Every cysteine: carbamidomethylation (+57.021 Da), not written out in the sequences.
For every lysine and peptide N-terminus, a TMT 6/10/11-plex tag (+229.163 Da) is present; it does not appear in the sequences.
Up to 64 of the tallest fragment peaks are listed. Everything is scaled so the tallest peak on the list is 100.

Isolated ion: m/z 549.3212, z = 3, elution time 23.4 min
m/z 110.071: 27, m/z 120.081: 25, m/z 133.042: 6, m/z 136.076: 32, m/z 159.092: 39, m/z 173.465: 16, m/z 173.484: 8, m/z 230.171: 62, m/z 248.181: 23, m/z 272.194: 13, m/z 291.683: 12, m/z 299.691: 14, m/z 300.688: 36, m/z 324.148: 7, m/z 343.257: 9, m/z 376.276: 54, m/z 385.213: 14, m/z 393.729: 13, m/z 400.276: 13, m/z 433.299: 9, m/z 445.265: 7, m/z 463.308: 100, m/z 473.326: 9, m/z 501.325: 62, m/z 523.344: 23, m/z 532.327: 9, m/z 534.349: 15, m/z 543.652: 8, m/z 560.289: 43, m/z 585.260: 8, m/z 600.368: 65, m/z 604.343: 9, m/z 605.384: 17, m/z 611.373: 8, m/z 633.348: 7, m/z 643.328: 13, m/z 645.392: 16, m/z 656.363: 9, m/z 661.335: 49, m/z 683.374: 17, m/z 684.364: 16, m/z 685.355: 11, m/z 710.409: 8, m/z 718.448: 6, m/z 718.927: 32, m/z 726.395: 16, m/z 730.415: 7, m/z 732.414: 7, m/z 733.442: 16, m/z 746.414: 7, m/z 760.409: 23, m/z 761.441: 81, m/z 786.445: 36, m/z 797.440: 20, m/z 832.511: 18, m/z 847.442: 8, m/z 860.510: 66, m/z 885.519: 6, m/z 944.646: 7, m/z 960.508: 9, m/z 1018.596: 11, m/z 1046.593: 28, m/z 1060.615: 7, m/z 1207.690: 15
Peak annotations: 376.276 y1 +K, 463.308 y2 +S, 600.368 y3 +H, 300.688 y3 2+, 786.445 y4 +W, 393.729 y4 2+, 885.519 y5 +V, 501.325 b3 +TGL, 761.441 b5 +PY, 860.510 b6 +V, 1046.593 b7 +W, 291.683 y3-H2O 2+, 385.213 y4-NH3 2+, 473.326 a3, 733.442 a5, 832.511 a6, 1018.596 a7, 543.652 prec-NH3 3+, 324.148 internal WH, 110.071 Imm-H, 136.076 Imm-Y, 159.092 Imm-W, 230.171 tag ion
Potential peptides:
1. TGLPYVWHSK [99%]
Modifications: only the fixed ones
Formula: C73[13C]8H122N16[15N]2O18
Mass error: +1.5 ppm
Bonds covered: 6 of 9
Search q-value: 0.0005
Source protein: UDP-arabinopyranose mutase (EZY11, A2PZC2)
Order taken from the database: T1-L3, P4-Y5

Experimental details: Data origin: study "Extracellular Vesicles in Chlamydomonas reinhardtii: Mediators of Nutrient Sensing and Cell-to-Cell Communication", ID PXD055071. Source organism: Chlamydomonas reinhardtii. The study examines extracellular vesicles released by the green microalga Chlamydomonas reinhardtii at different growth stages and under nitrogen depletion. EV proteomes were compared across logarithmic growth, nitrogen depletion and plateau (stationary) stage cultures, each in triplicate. Conditions of this sample: material: extracellular vesicles from culture medium. The protein sample was treated with trypsin for digestion. MS/MS on Orbitrap Fusion, fragmentation by HCD.